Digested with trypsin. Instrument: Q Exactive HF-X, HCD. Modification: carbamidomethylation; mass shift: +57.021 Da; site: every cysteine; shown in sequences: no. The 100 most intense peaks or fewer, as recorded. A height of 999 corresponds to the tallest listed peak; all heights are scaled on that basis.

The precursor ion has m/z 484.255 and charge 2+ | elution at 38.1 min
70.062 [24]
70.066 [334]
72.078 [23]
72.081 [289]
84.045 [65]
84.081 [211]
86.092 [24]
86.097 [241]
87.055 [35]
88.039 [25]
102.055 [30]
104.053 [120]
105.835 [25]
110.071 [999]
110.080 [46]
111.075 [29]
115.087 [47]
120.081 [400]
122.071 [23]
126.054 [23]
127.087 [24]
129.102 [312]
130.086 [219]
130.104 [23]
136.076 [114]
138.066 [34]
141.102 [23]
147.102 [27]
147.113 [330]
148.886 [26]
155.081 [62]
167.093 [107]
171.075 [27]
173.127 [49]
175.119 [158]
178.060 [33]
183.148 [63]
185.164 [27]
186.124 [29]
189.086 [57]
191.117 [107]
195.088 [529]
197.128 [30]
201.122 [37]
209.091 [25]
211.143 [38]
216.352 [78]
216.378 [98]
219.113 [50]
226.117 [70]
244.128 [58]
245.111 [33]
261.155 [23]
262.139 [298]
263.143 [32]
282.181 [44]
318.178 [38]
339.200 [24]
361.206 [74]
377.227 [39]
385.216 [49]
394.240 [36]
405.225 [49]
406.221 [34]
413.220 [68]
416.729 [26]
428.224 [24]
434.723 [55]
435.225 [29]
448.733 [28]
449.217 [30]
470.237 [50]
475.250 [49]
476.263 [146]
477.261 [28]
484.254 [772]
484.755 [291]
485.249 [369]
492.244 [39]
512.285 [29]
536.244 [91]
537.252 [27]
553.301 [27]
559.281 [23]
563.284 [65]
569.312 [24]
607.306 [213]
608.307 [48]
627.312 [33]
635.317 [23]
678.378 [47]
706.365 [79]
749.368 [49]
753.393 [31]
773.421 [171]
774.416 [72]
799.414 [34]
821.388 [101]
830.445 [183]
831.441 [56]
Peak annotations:
y1: 147.113
y2: 262.139
y3: 361.206
y4: 492.244
y5: 563.284
y7: 773.421
y8: 830.445
b2: 195.088
b4: 405.225
b5: 476.263
b6: 607.306
b7: 706.365
b8: 821.388
y1-H2O: 129.102
y1-NH3: 130.086
y2-H2O: 244.128
y2-NH3: 245.111
a2: 167.093
a4: 377.227
a7: 678.378
precursor-H2O^2: 475.250
precursor^2: 484.254
internal GP-CO: 127.087
internal GP: 155.081
internal PL-CO: 183.148
internal PL: 211.143
internal PLA: 282.181
internal GPLA: 339.200
internal PLAM: 413.220
internal PLAMV: 512.285
internal PLAMVD: 627.312
P immonium: 70.066
V immonium: 72.081
K-NH3 immonium: 84.081
L/I immonium: 86.097
D immonium: 88.039
M immonium: 104.053
H immonium: 110.071
H immonium 13C: 111.075
y1-H2O 13C: 130.104
y2 13C: 263.143
precursor^2 13C: 484.755
b6 13C: 608.307
Putative peptide: HGPLAMVDK (very high)
PTMs: none | Formula: C42H70N12O12S | Theoretical neutral mass: 966.4957 Da | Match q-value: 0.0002